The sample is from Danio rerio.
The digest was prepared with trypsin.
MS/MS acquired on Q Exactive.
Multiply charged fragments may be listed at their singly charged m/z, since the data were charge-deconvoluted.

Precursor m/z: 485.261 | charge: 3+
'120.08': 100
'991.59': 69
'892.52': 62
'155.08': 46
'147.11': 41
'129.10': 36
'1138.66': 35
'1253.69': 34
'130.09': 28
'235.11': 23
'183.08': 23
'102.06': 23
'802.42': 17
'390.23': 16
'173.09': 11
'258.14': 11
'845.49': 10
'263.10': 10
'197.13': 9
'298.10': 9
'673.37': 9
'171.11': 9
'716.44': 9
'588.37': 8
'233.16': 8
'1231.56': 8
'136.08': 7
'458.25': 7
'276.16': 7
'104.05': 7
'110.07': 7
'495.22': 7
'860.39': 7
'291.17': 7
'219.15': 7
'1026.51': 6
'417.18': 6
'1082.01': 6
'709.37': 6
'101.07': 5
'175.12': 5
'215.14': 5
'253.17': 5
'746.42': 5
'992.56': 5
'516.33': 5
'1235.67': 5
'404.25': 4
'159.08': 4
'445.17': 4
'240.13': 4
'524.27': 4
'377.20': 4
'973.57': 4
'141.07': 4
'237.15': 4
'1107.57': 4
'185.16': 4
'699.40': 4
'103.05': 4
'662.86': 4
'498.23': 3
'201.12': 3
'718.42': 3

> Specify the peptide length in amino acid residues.
12 residues in total.

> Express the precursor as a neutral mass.
First m/z − 1.00728, then × 3: 1452.761 Da.

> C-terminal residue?
Lysine, K.

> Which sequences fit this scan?
EADFVLRVFTEK (0.99)

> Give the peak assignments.
m/z 102.06: a1
m/z 120.08: imm. F
m/z 129.10: y1-18
m/z 130.09: y1-17
m/z 147.11: y1
m/z 173.09: a2
m/z 183.08: b2-18
m/z 235.11: int(DF-28)
m/z 258.14: y2-18
m/z 263.10: int(DF)
m/z 276.16: y2
m/z 298.10: b3-18
m/z 377.20: y3
m/z 390.23: y6^2+
m/z 445.17: b4-18
m/z 516.33: int(FVLR)
m/z 524.27: y4
m/z 662.86: y11^2+
m/z 892.52: y7
m/z 973.57: y8-18
m/z 991.59: y8
m/z 1138.66: y9
m/z 1235.67: y10-18
m/z 1253.69: y10